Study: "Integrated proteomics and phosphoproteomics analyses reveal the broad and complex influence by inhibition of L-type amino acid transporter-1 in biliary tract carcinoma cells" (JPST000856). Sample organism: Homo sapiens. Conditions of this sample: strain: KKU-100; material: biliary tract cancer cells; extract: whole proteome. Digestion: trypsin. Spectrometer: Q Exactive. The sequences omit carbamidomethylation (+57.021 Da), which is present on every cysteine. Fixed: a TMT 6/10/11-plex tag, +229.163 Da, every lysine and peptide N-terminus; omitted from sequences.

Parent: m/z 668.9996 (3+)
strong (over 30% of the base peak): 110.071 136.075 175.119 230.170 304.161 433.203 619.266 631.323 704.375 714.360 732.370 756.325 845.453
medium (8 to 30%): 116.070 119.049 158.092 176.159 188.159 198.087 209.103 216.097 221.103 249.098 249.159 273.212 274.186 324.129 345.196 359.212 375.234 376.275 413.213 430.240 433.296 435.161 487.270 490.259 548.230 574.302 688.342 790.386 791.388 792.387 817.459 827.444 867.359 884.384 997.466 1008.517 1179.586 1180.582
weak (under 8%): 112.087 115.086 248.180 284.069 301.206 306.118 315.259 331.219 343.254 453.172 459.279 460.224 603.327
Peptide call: EQSGTIYLQHADEER, very strong
PTMs: only the fixed ones
Error: +0.9 ppm
Bond coverage: 14 of 14
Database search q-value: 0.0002
Source protein: Nuclear pore glycoprotein p62 (NUP62, P37198)
Protein positions: 416-430
Species: Homo sapiens
Residues whose order the peaks leave open: none
Fragment annotation: y1 at 175.12, y2 at 304.16, y3 at 433.20, y4 at 548.23, y5 at 619.27, y6 at 756.33, y7 at 884.38, y8 at 997.47, b1 at 359.21, b2 at 487.27, b3 at 574.30, b4 at 631.32, b5 at 732.37, b6 at 845.45, b7 at 1008.52, y1-NH3 at 158.09, y7-NH3 at 867.36, b5-H2O at 714.36, b6-H2O at 827.44, a1 at 331.22, a2 at 459.28, a4 at 603.33, a5 at 704.38, a6 at 817.46, int QS-H2O at 198.09, int HA at 209.10, int QS at 216.10, int HAD at 324.13, int HADE at 453.17, H immonium at 110.07, R-NH3 immonium at 112.09, Y immonium at 136.08, intact tag at 230.17